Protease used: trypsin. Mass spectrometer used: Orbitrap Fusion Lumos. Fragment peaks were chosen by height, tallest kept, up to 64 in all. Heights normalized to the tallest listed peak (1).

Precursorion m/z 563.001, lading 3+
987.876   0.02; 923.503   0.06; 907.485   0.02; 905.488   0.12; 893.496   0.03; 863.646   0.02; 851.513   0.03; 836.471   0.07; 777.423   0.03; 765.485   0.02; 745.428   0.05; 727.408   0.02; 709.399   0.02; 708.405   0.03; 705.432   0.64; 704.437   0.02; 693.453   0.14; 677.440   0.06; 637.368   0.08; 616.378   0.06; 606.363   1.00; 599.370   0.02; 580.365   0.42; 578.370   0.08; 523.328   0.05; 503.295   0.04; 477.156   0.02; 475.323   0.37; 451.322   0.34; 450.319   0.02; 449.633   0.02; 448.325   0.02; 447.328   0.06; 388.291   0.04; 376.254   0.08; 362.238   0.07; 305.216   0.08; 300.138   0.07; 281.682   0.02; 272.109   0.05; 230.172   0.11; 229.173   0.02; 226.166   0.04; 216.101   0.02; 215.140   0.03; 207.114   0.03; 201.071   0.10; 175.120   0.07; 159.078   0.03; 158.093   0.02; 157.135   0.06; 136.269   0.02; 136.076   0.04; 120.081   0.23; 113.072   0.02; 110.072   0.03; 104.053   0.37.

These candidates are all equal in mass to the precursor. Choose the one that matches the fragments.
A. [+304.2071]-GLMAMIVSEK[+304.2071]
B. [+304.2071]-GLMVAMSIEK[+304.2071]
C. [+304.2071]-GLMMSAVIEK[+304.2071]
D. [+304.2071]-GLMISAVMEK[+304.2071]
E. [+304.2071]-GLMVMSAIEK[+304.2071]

Candidate E.

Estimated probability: 99%
Peak assignments: M immonium 104.053 | internal SA 159.078 | y1++ 226.166 | y2-H2O++ 281.682 | whole tag 305.216 | b1 362.238 | a2 447.328 | y1 451.322 | b2 475.323 | a3 578.370 | y2 580.365 | b3 606.363 | a4 677.440 | y3 693.453 | b4 705.432 | b5 836.471 | y5 851.513 | b6-H2O 905.488 | b6 923.503